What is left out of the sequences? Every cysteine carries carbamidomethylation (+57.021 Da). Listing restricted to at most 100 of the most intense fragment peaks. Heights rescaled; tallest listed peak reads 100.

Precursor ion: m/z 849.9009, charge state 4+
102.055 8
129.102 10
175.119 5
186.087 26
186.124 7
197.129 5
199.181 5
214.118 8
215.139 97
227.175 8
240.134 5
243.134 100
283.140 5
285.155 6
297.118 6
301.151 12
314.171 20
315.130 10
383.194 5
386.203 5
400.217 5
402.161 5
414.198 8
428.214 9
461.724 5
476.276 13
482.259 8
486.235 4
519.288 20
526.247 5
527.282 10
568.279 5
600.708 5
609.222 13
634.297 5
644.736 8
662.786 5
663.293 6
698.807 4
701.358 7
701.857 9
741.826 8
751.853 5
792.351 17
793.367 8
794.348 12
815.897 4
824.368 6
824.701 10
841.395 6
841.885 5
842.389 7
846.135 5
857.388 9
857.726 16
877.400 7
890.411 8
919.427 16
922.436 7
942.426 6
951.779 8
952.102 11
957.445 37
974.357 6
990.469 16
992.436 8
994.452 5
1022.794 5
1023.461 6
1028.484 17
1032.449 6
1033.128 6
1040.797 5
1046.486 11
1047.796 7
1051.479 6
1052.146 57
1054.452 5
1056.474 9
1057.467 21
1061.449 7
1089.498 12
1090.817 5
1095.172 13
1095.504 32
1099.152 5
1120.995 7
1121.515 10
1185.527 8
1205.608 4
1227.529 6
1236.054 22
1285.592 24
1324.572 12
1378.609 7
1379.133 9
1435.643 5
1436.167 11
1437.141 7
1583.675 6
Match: IEANVNSVVTEEKDDAVTSAGSEEKCDGSLSR
Chance of being right: 99%
PTMs: only the fixed ones
Elemental formula: C136H226N40O59S
Calculated mass: 3395.5635 Da
Bonds covered: 23 of 31
From protein: Biorientation of chromosomes in cell division protein 1-like 1 (BOD1L1, Q8NFC6)
Observed mass: 3395.574 Da
Interpreted peaks:
102.055 immonium E
175.119 y1
186.087 int. AN
186.124 int. NV-CO
214.118 int. NV
215.139 a2
243.134 b2
283.140 int. VNS-H2O
285.155 int. ANV
297.118 int. EAN-H2O
301.151 int. VNS
314.171 b3
315.130 int. EAN
400.217 a4
414.198 int. EANV
428.214 b4
461.724 y8 2+
519.288 y5
526.247 y9 2+
527.282 b5
662.786 y12 2+
663.293 y12 2+ isotope
741.826 y14 2+
792.351 y15 2+
794.348 y7
824.368 y23 3+
824.701 y23 3+ isotope
841.885 y16 2+
842.389 y16 2+ isotope
857.388 y24 3+
857.726 y24 3+ isotope
877.400 y17 2+
890.411 y25 3+
919.427 y26 3+
922.436 y8
957.445 y27 3+
990.469 y28 3+
992.436 y19 2+
1028.484 y29 3+
1051.479 y9
1052.146 y30 3+
1056.474 y20 2+
1095.172 y31 3+
1095.504 y31 3+ isotope
1120.995 y21 2+
1185.527 y22 2+
1227.529 y23-NH3 2+
1236.054 y23 2+
1285.592 y24 2+
1324.572 y12
1378.609 y26 2+
1435.643 y27 2+
1583.675 y15

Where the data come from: The sample under study is from Homo sapiens. Digestion: trypsin. Ion dissociation was performed by HCD.